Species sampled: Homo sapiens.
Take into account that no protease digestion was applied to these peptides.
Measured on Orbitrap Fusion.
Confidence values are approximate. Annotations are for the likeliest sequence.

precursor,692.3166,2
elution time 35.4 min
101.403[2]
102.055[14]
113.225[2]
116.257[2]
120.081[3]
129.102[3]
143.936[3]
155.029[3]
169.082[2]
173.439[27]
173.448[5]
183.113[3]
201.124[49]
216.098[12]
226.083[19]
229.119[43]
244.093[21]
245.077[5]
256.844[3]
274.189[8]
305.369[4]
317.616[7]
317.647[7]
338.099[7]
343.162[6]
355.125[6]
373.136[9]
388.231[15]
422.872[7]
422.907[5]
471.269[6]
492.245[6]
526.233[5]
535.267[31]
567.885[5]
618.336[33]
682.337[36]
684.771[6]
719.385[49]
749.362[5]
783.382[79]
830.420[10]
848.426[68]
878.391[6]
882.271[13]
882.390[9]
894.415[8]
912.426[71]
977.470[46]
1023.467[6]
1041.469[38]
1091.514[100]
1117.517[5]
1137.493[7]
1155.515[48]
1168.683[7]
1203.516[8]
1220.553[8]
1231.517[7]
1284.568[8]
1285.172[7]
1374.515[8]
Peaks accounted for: 1091.514 -> y9-CH4SO, 783.382 -> y6, 912.426 -> y7, 848.426 -> y7-CH4SO, 201.124 -> a2, 719.385 -> y6-CH4SO, 1155.515 -> y9, 977.470 -> y8-CH4SO, 229.119 -> b2, 1041.469 -> y8, 682.337 -> y5, 618.336 -> y5-CH4SO, 535.267 -> y4, 244.093 -> int(EN), 226.083 -> int(EN-H2O), 388.231 -> y3, 102.055 -> imm(E), 216.098 -> int(EN-CO), 373.136 -> int(ENE), 1220.553 -> y10-CH4SO, 894.415 -> y7-H2O, 274.189 -> y2, 1137.493 -> y9-H2O, 355.125 -> int(ENE-H2O), 471.269 -> y4-CH4SO, 343.162 -> b3, 1023.467 -> y8-H2O, 120.081 -> imm(F)
Top hit: VENEETFM[Oxidation]NRV (99%)
Modifications: oxidation on M8
Formula: C57H90N16O22S
Error: +3.6 ppm
Explained intensity: 80%
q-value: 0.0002
From protein: Mortality factor 4-like protein 1 (MORF4L1, Q9UBU8)
Precursor neutral mass: 1382.619 Da
Residues the ladder does not order: V1-E2, R10-V11